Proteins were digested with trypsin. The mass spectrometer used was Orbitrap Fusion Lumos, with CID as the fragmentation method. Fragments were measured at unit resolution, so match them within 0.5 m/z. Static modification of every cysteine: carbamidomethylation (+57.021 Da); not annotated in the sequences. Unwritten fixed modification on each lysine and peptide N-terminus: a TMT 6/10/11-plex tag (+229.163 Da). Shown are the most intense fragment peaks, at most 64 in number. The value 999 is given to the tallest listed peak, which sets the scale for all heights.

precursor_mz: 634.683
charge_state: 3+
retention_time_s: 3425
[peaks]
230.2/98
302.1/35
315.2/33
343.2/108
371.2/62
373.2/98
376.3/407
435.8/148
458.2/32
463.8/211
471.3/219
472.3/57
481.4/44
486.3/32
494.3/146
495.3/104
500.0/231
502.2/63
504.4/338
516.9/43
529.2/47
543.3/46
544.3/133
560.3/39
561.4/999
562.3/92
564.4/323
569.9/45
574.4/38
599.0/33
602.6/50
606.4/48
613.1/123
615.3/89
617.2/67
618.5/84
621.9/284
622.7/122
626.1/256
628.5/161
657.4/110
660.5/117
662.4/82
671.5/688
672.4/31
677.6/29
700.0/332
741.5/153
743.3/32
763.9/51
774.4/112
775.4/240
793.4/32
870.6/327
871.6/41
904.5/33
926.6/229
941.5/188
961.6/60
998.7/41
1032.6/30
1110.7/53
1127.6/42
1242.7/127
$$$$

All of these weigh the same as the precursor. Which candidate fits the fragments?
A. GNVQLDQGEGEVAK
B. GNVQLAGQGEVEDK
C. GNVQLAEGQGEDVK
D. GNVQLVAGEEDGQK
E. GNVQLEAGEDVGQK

E

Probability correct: 0.99
Matched peaks: 376.3 (y(1)) | 504.4 (y(2)) | 561.4 (y(3)) | 660.5 (y(4)) | 775.4 (y(5)) | 904.5 (y(6)) | 961.6 (y(7)) | 481.4 (y(7) 2+) | 1032.6 (y(8)) | 516.9 (y(8) 2+) | 628.5 (b(4)) | 741.5 (b(5)) | 870.6 (b(6)) | 435.8 (b(6) 2+) | 941.5 (b(7)) | 471.3 (b(7) 2+) | 998.7 (b(8)) | 500.0 (b(8) 2+) | 1127.6 (b(9)) | 564.4 (b(9) 2+) | 1242.7 (b(10)) | 621.9 (b(10) 2+) | 671.5 (b(11) 2+) | 700.0 (b(12) 2+) | 763.9 (b(13) 2+) | 486.3 (y(2)-H2O) | 543.3 (y(3)-H2O) | 544.3 (y(3)-NH3) | 613.1 (b(10)-H2O 2+) | 662.4 (b(11)-H2O 2+) | 562.3 (y(3) 13C) | 871.6 (b(6) 13C)